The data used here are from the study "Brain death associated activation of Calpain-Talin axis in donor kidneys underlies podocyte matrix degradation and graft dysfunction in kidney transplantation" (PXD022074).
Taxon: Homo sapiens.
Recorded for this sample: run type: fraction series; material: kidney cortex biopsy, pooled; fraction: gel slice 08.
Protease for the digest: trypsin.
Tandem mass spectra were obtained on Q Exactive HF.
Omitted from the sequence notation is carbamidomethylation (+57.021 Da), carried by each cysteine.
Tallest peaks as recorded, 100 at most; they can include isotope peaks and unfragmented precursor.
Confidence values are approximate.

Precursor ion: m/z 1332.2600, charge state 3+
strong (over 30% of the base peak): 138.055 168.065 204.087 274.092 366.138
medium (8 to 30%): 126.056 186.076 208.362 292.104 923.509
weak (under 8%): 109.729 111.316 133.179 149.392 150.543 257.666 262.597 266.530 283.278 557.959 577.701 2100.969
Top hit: no peptide assigned
Neutral mass: 3993.758 Da